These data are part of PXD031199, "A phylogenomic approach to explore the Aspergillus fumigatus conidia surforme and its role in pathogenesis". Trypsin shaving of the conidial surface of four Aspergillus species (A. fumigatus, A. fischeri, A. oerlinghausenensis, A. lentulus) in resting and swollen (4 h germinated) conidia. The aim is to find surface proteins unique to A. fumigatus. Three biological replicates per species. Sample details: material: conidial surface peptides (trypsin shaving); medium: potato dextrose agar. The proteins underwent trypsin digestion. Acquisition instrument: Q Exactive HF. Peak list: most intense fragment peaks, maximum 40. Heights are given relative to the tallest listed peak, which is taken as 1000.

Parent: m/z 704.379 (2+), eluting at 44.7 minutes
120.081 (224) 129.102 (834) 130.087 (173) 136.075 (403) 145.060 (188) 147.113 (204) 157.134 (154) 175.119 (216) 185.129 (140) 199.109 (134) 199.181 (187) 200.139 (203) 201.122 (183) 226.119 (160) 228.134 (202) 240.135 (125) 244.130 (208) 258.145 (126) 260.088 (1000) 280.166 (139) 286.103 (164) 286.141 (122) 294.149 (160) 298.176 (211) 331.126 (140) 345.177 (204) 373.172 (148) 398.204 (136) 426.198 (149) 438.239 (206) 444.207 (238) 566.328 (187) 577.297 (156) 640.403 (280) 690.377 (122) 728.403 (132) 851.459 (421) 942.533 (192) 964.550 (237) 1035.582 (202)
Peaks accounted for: y1-H2O at 129.102; y1-NH3 at 130.087; Y immonium at 136.075; b2 at 145.060; y1 at 147.113; LA-CO internal at 157.134; LA internal at 185.129; DK internal at 244.130; y2-NH3 at 258.145; b3 at 260.088; GDL internal at 286.141; a4 at 345.177; b4 at 373.172; b5-H2O at 426.198; y3 at 438.239; b5 at 444.207; y4 at 566.328; y7 at 851.459; y8 at 964.550; y9 at 1035.582
Proposed sequence: SGDLALGLDKYQK
Estimated confidence: 99%
Modified residues: none
Chemical formula: C62H102N16O21
Theoretical neutral mass: 1406.7405 Da
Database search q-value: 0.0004
Source protein: peptidylprolyl isomerase (ALT_4646, A0AAN6BJW4)
Neutral mass: 1406.743 Da